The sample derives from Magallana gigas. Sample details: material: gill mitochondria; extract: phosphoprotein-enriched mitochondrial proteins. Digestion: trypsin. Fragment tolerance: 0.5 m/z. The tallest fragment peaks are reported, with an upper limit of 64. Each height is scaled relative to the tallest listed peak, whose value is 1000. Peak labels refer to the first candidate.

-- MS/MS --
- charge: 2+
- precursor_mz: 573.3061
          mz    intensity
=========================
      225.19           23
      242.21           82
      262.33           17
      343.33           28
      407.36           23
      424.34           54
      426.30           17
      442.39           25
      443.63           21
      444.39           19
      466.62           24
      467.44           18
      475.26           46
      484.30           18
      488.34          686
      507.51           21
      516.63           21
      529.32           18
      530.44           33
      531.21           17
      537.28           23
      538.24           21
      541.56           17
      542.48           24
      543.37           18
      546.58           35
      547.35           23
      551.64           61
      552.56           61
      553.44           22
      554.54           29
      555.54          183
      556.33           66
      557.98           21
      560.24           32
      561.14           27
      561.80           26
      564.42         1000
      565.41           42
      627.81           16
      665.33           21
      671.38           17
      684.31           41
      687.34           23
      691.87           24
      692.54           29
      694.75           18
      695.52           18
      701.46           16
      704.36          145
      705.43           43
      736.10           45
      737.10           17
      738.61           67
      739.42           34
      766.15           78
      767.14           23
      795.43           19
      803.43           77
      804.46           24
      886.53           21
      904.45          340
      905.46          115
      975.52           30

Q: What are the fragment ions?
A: prec-H2O(2+) at 564.42 | y8 at 904.45 | y6 at 704.36 | y8 isotope at 905.46 | b2 at 242.21 | y7 at 803.43 | b4-H2O at 424.34 | y4 at 475.26 | y6 isotope at 705.43 | b4 at 442.39 | y7 isotope at 804.46 | b2-NH3 at 225.19 | y6-NH3 at 687.34 | y8-H2O at 886.53 | b6 at 671.38

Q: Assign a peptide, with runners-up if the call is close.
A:
* LQTVQTGGWR	high

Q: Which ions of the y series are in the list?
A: y4, y6, y7 and y8.

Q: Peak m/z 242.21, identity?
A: m/z: 242.21 | Ion: b2 | Description: the first 2 residues (LQ), charge 1+

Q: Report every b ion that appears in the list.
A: b2, b4 and b6.

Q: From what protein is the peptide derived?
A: Uncharacterized protein (A0A8W8N6E6), residues 148 to 157; number of other genes with the same peptide: 2.